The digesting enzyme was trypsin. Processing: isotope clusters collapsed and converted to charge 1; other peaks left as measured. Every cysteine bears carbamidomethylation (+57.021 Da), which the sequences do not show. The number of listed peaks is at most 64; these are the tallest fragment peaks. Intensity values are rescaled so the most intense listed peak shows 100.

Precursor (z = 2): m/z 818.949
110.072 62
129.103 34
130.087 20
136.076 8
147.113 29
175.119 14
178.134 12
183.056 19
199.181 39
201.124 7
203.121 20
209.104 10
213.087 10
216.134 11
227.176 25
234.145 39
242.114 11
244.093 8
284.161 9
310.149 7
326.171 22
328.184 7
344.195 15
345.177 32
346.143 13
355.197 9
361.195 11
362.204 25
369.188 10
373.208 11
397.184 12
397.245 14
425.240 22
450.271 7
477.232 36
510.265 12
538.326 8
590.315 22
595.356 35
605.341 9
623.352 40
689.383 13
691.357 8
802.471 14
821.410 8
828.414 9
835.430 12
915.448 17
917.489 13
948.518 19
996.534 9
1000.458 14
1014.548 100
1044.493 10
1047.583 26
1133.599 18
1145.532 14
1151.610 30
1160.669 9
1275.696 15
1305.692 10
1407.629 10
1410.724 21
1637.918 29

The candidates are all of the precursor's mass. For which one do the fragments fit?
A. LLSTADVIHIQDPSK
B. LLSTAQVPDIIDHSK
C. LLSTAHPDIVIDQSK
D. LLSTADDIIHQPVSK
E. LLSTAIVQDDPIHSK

C, LLSTAHPDIVIDQSK.

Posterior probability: 99%
Peaks accounted for: 110.072 [immonium H], 129.103 [y1-H2O], 130.087 [y1-NH3], 147.113 [y1], 199.181 [a2], 201.124 [int LS], 209.104 [int AH], 213.087 [int PD], 216.134 [y2-H2O], 227.176 [b2], 234.145 [y2], 244.093 [int DQ], 310.149 [int TAH], 326.171 [int PDI], 344.195 [y3-H2O], 345.177 [y3-NH3], 362.204 [y3], 373.208 [int LSTA], 397.184 [int STAH], 397.245 [b4-H2O], 425.240 [int PDIV], 477.232 [y4], 538.326 [int PDIVI], 590.315 [y5], 595.356 [a6], 605.341 [b6-H2O], 623.352 [b6], 689.383 [y6], 802.471 [y7], 835.430 [b8], 917.489 [y8], 948.518 [b9], 996.534 [y9-H2O], 1014.548 [y9], 1047.583 [b10], 1133.599 [y10-H2O], 1151.610 [y10], 1160.669 [b11], 1275.696 [b12], 1305.692 [y12-H2O], 1410.724 [y13]